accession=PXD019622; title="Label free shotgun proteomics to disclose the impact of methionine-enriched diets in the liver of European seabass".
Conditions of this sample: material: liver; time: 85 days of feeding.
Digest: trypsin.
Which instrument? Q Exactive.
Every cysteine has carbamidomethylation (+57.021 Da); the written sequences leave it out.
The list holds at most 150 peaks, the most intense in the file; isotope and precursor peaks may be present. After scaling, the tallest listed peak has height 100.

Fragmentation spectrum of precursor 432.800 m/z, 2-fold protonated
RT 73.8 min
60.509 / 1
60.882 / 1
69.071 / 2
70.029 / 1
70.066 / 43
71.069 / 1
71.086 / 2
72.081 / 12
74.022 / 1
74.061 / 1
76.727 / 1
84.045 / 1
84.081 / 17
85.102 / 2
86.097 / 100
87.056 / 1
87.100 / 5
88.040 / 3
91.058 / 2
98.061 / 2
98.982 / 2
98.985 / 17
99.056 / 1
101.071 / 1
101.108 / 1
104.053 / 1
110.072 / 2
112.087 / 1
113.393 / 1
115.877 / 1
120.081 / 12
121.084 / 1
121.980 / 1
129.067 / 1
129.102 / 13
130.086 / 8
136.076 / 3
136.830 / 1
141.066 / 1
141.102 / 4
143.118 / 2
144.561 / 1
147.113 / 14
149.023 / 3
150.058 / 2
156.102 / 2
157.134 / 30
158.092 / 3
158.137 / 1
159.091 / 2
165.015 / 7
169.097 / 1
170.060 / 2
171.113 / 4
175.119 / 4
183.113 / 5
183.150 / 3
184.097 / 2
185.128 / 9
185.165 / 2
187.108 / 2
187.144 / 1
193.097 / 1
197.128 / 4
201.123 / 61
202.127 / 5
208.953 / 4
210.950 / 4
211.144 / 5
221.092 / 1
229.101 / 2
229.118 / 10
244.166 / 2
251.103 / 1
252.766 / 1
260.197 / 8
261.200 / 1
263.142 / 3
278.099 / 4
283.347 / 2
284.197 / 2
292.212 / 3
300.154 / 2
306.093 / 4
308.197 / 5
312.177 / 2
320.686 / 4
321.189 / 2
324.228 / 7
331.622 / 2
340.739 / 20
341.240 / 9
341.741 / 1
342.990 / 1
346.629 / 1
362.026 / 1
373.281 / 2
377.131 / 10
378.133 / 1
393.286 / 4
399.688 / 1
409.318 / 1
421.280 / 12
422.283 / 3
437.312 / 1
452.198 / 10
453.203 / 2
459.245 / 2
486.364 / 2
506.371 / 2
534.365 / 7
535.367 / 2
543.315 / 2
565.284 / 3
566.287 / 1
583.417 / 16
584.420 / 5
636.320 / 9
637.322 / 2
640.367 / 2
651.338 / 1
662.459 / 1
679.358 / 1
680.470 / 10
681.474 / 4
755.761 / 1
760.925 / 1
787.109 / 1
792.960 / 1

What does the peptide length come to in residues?
Number of residues: 8.

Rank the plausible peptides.
LAPPLIIK
Reliability: almost certain, 98%

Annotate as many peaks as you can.
immonium L/I 86.10, immonium P 70.07, a2 157.13, y6(2+) 340.74, immonium K-NH3 84.08, y5 583.42, y1 147.11, y1-H2O 129.10, int PPLI 421.28, y6 680.47, b2 185.13, y6(2+)+i 341.24, y2 260.20, y1-NH3 130.09, int PPLII 534.37, int PLI 324.23, int PPL 308.20, int PL 211.14, y5+i 584.42, immonium L/I+i 87.10, int AP-CO 141.10, y6+i 681.47, y5(2+) 292.21, int PPLI+i 422.28, int PL-CO 183.15, int PPLII+i 535.37, y3 373.28, y4 486.36, int PLII 437.31, a2+i 158.14, immonium P+i 71.07, immonium K 101.11, int AP 169.10, y6(2+)+2i 341.74, y2+i 261.20

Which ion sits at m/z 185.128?
m/z 185.128 corresponds to b2, i.e. the first 2 residues (LA), charge 1+.

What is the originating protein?
Ornithine aminotransferase (oat, A0A8C4DZL8), residues 419 to 426.

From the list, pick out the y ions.
y1, y2, y3, y4, y5 and y6.